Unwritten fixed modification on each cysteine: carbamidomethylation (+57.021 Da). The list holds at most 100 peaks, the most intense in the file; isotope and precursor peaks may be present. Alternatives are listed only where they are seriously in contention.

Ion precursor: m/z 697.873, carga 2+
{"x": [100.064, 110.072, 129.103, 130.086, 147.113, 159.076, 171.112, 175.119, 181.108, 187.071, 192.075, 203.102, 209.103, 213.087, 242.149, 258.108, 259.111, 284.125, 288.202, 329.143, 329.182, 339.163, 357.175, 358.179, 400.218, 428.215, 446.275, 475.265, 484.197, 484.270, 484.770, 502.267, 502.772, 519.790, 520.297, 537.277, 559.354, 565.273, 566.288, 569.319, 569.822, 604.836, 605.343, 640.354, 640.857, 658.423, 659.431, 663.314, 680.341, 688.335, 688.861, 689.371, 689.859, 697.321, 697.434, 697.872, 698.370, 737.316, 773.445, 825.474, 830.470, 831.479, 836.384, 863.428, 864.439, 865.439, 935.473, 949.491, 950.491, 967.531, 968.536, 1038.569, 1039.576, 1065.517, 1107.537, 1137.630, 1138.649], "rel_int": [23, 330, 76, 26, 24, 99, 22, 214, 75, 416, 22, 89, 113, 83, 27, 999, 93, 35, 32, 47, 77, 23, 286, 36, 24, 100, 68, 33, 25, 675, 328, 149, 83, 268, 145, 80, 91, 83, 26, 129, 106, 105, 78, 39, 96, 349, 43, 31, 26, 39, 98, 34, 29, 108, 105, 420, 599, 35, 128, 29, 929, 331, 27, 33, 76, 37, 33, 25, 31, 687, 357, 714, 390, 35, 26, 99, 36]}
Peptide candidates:
1. DAAVAHGDVLSAIR (confidence 0.99)
Elemental formula: C59H99N19O20
Share of listed intensity explained: 87%
Backbone bonds with an ion: 12 of 13
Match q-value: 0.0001
Residues whose order the peaks leave open: S11-A12
Annotation: [(175.12, "y1"), (288.20, "y2"), (446.28, "y4"), (559.35, "y5"), (658.42, "y6"), (773.45, "y7"), (830.47, "y8"), (967.53, "y9"), (484.27, "y9^2+"), (1038.57, "y10"), (519.79, "y10^2+"), (1137.63, "y11"), (569.32, "y11^2+"), (604.84, "y12^2+"), (640.35, "y13^2+"), (187.07, "b2"), (258.11, "b3"), (357.18, "b4"), (428.22, "b5"), (565.27, "b6"), (737.32, "b8"), (836.38, "b9"), (949.49, "b10"), (1107.54, "b12"), (950.49, "y9-NH3"), (475.27, "y9-H2O^2+"), (339.16, "b4-H2O"), (159.08, "a2"), (329.18, "a4"), (400.22, "a5"), (537.28, "a6"), (688.86, "precursor-H2O^2+"), (689.37, "precursor-NH3^2+"), (697.87, "precursor^2+"), (171.11, "internal AV"), (181.11, "internal AH-CO"), (209.10, "internal AH"), (242.15, "internal AAV"), (110.07, "immonium H"), (259.11, "b3 M+1"), (358.18, "b4 M+1"), (484.77, "y9^2+ M+1"), (569.82, "y11^2+ M+1"), (605.34, "y12^2+ M+1"), (659.43, "y6 M+1"), (698.37, "precursor^2+ M+1"), (831.48, "y8 M+1"), (968.54, "y9 M+1"), (1039.58, "y10 M+1")]

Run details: Protein cleavage by trypsin. Tandem mass spectra were obtained on Q Exactive.